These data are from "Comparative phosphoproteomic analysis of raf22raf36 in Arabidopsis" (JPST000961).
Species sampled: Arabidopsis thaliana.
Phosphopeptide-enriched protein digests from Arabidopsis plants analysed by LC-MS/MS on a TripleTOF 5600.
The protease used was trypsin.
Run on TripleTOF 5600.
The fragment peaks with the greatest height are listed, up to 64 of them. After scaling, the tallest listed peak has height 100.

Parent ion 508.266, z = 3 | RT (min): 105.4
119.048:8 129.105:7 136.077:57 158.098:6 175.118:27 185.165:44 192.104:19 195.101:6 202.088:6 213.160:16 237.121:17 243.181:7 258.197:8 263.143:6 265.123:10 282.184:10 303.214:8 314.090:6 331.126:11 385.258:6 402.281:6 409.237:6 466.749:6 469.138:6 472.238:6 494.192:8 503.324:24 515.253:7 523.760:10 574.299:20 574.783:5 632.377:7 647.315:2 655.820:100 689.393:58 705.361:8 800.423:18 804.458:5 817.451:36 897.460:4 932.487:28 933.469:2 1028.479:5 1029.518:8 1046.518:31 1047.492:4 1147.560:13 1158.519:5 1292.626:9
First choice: LVYTNDQGETVKGV (prob. 0.90)
Chemical formula: C66H107N17O24
Theoretical neutral mass: 1521.7675 Da
Share of listed intensity explained: 73%
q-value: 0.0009
Interpreted peaks:
136.077,imm(Y)
185.165,a2
213.160,b2
263.143,int. VY
265.123,int. YT
331.126,int. TND
402.281,y4
466.749,y9^2+
494.192,int. YTND
503.324,y5
515.253,y10-NH3^2+
523.760,y10^2+
574.299,b5-NH3
632.377,y6
647.315,y12-NH3^2+
655.820,y12^2+
689.393,y7
705.361,y13^2+
800.423,y8-NH3
817.451,y8
932.487,y9
1046.518,y10
1147.560,y11
1292.626,y12-H2O